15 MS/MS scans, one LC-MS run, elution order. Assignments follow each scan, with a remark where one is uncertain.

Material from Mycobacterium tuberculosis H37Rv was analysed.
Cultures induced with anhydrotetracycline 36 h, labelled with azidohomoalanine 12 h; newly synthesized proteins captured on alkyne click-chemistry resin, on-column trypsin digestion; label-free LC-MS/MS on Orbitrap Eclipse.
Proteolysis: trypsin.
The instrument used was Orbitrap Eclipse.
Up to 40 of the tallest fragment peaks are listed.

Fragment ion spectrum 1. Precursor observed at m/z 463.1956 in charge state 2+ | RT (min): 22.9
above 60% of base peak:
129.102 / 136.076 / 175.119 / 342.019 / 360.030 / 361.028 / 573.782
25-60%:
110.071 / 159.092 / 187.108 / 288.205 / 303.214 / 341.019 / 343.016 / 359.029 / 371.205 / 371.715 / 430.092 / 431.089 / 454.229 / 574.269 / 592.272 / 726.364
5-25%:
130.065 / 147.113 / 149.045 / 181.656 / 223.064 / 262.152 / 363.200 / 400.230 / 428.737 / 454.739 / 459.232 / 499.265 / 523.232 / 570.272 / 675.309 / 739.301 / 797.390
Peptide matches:
1) WTDGGM(ox)SR, probability 90%
PTMs: oxidation on M6; Explained intensity: 15%; Cleavages seen: 4 of 7; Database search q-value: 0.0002
Peak assignments:
175.119 y1
262.152 y2
523.232 y5
739.301 y7
459.232 y5-CH4SO
675.309 y7-CH4SO
159.092 Imm-W

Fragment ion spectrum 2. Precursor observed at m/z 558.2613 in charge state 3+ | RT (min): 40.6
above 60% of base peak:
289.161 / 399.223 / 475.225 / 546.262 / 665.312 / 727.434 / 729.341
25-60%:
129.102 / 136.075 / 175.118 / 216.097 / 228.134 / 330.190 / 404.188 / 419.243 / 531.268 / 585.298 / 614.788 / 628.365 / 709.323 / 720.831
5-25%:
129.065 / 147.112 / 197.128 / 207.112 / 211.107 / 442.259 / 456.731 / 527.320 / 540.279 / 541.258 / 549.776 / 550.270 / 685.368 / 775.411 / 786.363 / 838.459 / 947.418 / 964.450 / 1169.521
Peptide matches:
1) TNQTFRDTYAADGGR, probability 99%
PTMs: none; Explained intensity: 50%; Cleavages seen: 11 of 14; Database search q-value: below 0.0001
Peak assignments:
175.118 y1
289.161 y3
404.188 y4
475.225 y5
546.262 y6
709.323 y7
541.258 y10++
614.788 y11++
665.312 y12++
729.341 y13++
786.363 y14++
216.097 b2
964.450 b8
720.831 y13-NH3++
947.418 b8-NH3
136.075 Imm-Y

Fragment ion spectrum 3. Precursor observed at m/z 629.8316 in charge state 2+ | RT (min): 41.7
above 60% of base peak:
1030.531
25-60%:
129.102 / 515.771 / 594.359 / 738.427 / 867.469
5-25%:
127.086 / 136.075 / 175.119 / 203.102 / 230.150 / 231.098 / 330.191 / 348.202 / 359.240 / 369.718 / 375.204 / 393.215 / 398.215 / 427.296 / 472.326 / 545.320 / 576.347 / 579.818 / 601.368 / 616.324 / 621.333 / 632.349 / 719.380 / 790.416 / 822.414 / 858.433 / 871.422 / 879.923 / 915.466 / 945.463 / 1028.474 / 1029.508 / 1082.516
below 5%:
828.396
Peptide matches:
1) TKNGIEPC(cam)IAR, probability 90%
PTMs: carbamidomethylation on C8; Explained intensity: 12%; Cleavages seen: 5 of 10; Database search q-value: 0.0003
Peak assignments:
175.119 y1
359.240 y3
616.324 y5
915.466 y8
1029.508 y9
230.150 b2
Likely also present: TKYEHELALR/2 at m/z 630.34, with b3 393.215, y4 472.326, y5 601.368, y6 738.427, y7 867.469, y8 1030.531

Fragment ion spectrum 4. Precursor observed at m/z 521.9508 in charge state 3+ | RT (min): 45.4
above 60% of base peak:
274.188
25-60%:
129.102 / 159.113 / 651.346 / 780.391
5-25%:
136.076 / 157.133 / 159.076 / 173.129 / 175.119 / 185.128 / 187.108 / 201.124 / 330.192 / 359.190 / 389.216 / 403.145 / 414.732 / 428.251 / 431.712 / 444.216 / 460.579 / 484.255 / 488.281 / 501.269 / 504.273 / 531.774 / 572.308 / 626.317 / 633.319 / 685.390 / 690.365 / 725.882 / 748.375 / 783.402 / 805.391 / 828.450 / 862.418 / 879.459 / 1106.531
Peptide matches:
1) LAKDEKVEYVDVR, probability 99%
PTMs: none; Explained intensity: 57%; Cleavages seen: 11 of 12; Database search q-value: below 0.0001
Peak assignments:
175.119 y1
274.188 y2
389.216 y3
488.281 y4
651.346 y5
780.391 y6
879.459 y7
626.317 y10++
690.365 y11++
460.579 y11+++
725.882 y12++
484.255 y12+++
185.128 b2
428.251 b4
685.390 b6
157.133 a2
501.269 int. KDEK
136.076 Imm-Y

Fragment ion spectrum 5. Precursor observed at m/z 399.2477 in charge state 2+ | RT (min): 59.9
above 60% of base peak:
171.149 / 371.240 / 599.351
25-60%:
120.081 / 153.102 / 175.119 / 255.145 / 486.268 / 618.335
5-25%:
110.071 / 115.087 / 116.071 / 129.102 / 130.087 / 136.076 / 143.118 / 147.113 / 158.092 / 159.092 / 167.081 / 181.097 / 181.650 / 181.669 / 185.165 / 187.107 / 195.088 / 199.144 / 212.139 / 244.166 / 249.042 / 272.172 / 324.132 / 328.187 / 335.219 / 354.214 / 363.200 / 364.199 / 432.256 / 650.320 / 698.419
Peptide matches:
1) VVLDVPR, probability 99%
PTMs: none; Explained intensity: 60%; Cleavages seen: 6 of 6; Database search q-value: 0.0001
Peak assignments:
175.119 y1
272.172 y2
371.240 y3
486.268 y4
599.351 y5
698.419 y6
199.144 b2
158.092 y1-NH3
255.145 y2-NH3
354.214 y3-NH3
171.149 a2
328.187 int. VLD

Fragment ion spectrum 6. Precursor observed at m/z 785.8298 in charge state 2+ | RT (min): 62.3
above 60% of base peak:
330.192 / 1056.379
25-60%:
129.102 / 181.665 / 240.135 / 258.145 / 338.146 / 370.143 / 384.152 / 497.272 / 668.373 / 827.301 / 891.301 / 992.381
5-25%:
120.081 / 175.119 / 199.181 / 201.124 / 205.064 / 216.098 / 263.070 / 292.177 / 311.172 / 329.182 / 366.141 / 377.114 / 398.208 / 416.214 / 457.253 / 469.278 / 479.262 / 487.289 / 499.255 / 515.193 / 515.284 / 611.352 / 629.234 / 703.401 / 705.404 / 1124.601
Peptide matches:
1) EKASVPGGGDMGGM(ox)DF, probability 55%
2) EKASVPGGGDM(ox)GGMDF, probability 35%
Too few site-determining ions to place the modification firmly.
Peak assignments, assuming the first:
1056.379 y11
258.145 b2
329.182 b3
416.214 b4
515.284 b5
992.381 y11-CH4SO
240.135 b2-H2O
311.172 b3-H2O
398.208 b4-H2O
497.272 b5-H2O
487.289 a5
377.114 int. GGM(ox)D
384.152 int. PGGGD
515.193 int. PGGGDM
120.081 Imm-F

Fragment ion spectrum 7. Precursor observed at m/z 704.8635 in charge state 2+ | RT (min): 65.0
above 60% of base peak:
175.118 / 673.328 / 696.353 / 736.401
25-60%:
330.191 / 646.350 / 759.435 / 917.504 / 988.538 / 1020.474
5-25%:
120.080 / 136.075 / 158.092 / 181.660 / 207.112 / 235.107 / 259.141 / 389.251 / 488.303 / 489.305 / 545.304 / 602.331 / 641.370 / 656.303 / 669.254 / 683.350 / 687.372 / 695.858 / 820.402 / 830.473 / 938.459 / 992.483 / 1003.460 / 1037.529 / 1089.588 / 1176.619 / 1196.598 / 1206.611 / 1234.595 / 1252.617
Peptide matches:
1) RGASVSDFAEITR, probability 99%
PTMs: none; Explained intensity: 55%; Cleavages seen: 7 of 12; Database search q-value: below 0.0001
Peak assignments:
175.118 y1
389.251 y3
736.401 y6
938.459 y8
1037.529 y9
1252.617 y12
673.328 b7
820.402 b8
1020.474 b10
1234.595 b12
158.092 y1-NH3
259.141 y2-NH3
656.303 b7-NH3
992.483 a10
1206.611 a12
695.858 prec-H2O++
696.353 prec-NH3++
120.080 Imm-F

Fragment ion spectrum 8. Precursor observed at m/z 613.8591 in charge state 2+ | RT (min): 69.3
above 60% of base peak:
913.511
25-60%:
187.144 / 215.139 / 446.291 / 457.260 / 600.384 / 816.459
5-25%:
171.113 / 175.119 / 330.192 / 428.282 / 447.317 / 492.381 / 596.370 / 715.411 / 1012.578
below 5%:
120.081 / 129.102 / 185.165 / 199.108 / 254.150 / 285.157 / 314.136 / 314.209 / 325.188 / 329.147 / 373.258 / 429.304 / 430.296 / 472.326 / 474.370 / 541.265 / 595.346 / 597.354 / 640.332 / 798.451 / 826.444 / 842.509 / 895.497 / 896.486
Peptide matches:
1) TLVPTDGAVVVR, probability 99%
PTMs: none; Explained intensity: 74%; Cleavages seen: 8 of 11; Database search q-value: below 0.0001
Peak assignments:
175.119 y1
373.258 y3
472.326 y4
600.384 y6
715.411 y7
816.459 y8
913.511 y9
457.260 y9++
1012.578 y10
215.139 b2
314.209 b3
798.451 y8-H2O
895.497 y9-H2O
896.486 y9-NH3
187.144 a2
171.113 int. AV
199.108 int. PT
314.136 int. PTD
541.265 int. PTDGAV

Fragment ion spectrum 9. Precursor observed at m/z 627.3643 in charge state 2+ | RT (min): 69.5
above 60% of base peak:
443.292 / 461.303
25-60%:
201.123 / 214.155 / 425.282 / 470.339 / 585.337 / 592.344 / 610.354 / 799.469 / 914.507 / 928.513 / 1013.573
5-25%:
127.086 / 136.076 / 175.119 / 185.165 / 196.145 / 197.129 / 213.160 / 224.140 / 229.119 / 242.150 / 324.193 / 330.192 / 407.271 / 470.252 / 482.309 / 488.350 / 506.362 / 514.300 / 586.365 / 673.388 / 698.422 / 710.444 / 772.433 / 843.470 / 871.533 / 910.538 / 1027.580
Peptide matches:
1) ATTATVQVPIPR, probability 60%
Peak assignments:
175.119 y1
482.309 y4
772.433 b8
Likely also present: EVVETLAPIER/2 at m/z 628.35, with b2 229.119, y4 514.300, y5 585.337, y6 698.422, y7 799.469, y8 928.513, y9 1027.580

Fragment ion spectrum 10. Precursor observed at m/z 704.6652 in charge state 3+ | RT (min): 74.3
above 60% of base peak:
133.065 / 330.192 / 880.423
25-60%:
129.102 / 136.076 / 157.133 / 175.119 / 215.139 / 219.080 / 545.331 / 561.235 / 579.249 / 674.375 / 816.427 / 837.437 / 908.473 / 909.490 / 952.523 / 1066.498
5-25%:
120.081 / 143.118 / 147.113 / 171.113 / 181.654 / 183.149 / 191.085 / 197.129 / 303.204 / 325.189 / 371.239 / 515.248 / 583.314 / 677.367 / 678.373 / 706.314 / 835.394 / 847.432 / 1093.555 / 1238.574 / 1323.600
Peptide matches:
1) M(ox)ASTATPIDDGQAYELEGVK, probability 99%
PTMs: oxidation on M1; Explained intensity: 36%; Cleavages seen: 10 of 19; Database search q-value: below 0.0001
Peak assignments:
147.113 y1
303.204 y3
545.331 y5
674.375 y6
837.437 y7
908.473 y8
1093.555 y10
1323.600 y12
219.080 b2
579.249 b6
129.102 y1-H2O
515.248 b6-CH4SO
561.235 b6-H2O
191.085 a2
136.076 Imm-Y

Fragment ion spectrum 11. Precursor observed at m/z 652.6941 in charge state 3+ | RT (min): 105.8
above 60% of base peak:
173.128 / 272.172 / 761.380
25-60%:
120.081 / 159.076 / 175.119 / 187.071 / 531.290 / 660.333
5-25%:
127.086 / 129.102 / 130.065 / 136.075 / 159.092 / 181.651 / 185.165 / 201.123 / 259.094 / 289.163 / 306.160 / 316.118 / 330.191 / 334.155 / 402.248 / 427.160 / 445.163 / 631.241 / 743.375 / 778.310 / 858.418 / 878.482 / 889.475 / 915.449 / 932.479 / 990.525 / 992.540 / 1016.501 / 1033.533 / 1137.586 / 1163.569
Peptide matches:
1) TVLDTALLHQVIAGHDPR, probability 60%
Peak assignments:
175.119 y1
272.172 y2
878.482 y16++
201.123 b2
173.128 a2

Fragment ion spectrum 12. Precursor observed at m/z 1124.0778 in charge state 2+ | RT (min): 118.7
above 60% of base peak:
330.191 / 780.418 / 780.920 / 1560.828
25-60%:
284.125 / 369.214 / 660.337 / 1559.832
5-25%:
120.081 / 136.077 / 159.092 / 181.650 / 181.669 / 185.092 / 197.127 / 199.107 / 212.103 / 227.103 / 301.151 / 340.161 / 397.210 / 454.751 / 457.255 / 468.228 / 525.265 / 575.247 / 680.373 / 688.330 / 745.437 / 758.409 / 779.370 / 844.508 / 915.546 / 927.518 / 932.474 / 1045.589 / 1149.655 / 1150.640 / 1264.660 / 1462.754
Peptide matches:
1) AGYPEGIPPTDSFAVLALLC(cam)R, probability 90%
PTMs: carbamidomethylation on C20; Explained intensity: 62%; Cleavages seen: 8 of 20; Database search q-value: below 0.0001
Peak assignments:
745.437 y6
844.508 y7
915.546 y8
1149.655 y10
1264.660 y11
1462.754 y13
1559.832 y14
780.418 y14++
575.247 b6
688.330 b7
1045.589 y9-NH3
660.337 a7
284.125 int. PEG
397.210 int. PEGI
120.081 Imm-F
136.077 Imm-Y
780.920 y14++ M+1
1560.828 y14 M+1

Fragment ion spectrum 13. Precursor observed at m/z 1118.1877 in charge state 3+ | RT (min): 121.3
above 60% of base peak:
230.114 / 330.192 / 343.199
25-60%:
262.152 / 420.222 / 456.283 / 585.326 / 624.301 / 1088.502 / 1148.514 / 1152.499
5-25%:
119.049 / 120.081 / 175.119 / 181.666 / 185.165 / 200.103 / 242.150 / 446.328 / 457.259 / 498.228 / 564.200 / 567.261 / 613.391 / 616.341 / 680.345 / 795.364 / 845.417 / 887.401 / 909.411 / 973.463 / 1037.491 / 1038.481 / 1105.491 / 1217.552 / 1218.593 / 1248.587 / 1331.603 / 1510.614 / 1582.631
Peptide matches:
1) TQLLESMTDEVAQLVLADNEDQNDLM(ox)GTSR, probability 90%
PTMs: oxidation on M26; Explained intensity: 59%; Cleavages seen: 14 of 29; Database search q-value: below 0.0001
Peak assignments:
175.119 y1
262.152 y2
420.222 y4
567.261 y5
680.345 y6
795.364 y7
909.411 y8
1152.499 y10
1510.614 y13
230.114 b2
343.199 b3
456.283 b4
585.326 b5
1148.514 b10
616.341 y6-CH4SO
845.417 y8-CH4SO
1088.502 y10-CH4SO
200.103 int. AQ
242.150 int. QL

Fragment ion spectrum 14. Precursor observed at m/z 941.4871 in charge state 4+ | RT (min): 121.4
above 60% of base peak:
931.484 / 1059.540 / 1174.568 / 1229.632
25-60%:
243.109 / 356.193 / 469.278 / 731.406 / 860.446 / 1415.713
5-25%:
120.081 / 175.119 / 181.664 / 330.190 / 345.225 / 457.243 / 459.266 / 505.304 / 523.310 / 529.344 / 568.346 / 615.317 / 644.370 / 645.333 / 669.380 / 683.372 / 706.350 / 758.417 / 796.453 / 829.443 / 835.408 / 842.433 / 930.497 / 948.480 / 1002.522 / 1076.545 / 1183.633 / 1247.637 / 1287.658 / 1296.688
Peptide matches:
1) TGAAGVIVGYGSTQGVTTTDEVLGISVPMATAIADAAAAR, probability 90%
PTMs: none; Explained intensity: 23%; Cleavages seen: 10 of 39; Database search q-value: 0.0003
Peak assignments:
175.119 y1
459.266 y5
645.333 y7
758.417 y8
829.443 y9
930.497 y10
1229.632 y13
615.317 y13++
1415.713 y15
457.243 b6
669.380 b8
Likely also present: NQLLVDLGSELNLGAIDGAAESDLAGLR/3 at m/z 942.16, with b2 243.109, y3 345.225, b3 356.193, b4 469.278, y5 529.344, b5 568.346, y6 644.370, b6 683.372, y7 731.406, b7 796.453, y8 860.446, y9 931.484, y10 1002.522, y11 1059.540, y12 1174.568, y13 1287.658

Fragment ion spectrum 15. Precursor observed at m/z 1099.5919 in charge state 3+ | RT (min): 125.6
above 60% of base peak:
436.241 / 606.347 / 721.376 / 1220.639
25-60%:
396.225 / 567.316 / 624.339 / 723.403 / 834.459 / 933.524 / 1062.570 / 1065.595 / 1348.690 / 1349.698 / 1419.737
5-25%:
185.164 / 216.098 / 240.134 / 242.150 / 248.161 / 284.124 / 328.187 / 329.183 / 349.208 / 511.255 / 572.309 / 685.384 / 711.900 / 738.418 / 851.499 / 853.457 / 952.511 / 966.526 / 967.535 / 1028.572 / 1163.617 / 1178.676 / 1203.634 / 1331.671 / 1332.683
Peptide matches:
1) VLDPAAGVTQLLSGVTNLQAQGTEVIDGISTTK, probability 99%
PTMs: none; Explained intensity: 85%; Cleavages seen: 19 of 32; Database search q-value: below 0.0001
Peak assignments:
248.161 y2
349.208 y3
436.241 y4
606.347 y6
721.376 y7
834.459 y8
933.524 y9
1062.570 y10
1163.617 y11
1220.639 y12
1348.690 y13
1419.737 y14
328.187 b3
567.316 b6
624.339 b7
723.403 b8
952.511 b10
1065.595 b11
1178.676 b12
1331.671 y13-NH3
185.164 a2
216.098 int. TN
240.134 int. PAA
242.150 int. QL
284.124 int. DPA
329.183 int. VTQ
396.225 int. PAAGV
1332.683 y13-NH3 M+1
1349.698 y13 M+1